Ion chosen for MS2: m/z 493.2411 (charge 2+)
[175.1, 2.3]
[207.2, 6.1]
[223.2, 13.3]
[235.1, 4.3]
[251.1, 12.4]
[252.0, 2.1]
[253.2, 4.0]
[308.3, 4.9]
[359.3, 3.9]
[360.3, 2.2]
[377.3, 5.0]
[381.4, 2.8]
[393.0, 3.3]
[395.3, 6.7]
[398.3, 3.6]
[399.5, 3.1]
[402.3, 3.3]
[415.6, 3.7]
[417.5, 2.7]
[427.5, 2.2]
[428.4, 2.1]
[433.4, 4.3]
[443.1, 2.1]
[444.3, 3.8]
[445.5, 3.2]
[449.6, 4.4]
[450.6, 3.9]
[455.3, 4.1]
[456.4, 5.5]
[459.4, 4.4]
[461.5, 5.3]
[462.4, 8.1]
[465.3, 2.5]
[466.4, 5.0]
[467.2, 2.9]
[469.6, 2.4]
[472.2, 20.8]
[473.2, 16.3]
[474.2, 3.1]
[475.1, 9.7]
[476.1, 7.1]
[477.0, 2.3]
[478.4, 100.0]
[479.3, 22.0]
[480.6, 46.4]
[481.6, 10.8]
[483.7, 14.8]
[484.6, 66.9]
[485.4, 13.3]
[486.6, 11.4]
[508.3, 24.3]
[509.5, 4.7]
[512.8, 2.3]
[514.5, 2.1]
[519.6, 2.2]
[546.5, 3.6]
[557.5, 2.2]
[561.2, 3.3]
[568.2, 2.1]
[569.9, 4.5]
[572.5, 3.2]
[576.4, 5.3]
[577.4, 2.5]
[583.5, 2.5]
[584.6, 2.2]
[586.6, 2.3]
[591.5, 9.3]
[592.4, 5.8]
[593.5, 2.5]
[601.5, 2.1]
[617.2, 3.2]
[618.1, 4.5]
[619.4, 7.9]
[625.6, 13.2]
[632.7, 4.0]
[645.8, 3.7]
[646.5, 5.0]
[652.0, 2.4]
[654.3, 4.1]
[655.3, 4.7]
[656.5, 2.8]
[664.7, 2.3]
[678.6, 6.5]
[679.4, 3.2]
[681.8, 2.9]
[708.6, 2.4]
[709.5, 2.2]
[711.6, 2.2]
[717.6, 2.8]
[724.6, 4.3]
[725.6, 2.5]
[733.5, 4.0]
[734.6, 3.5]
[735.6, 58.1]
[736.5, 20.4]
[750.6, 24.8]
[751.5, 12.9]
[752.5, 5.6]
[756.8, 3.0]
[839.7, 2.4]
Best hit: SYGSIPQPH
Confidence: confident
Alternative assignments: none
Modified residues: none; Precursor mass error: +1.2 ppm; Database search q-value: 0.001; Observed mass: 984.468 Da; Residues whose order the peaks leave open: S1-Y2, P8-H9
Marked peaks: 381.4 [y3] | 478.4 [y4] | 591.5 [y5] | 678.6 [y6] | 735.6 [y7] | 251.1 [b2] | 308.3 [b3] | 395.3 [b4] | 508.3 [b5] | 733.5 [b7] | 223.2 [a2] | 484.6 [p-H2O²⁺] | 479.3 [y4 isotope] | 509.5 [b5 isotope] | 679.4 [y6 isotope] | 736.5 [y7 isotope]

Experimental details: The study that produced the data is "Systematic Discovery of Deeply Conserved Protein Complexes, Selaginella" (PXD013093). Organism(s): Selaginella moellendorffii. Conditions of this sample: run type: fraction series; material: green tissue; extract: native protein extract, size exclusion chromatography; fraction: SEC fraction 26. Digestion was done with trypsin. Measured on Orbitrap Fusion Lumos. Fragments were measured at unit resolution, so match them within 0.5 m/z.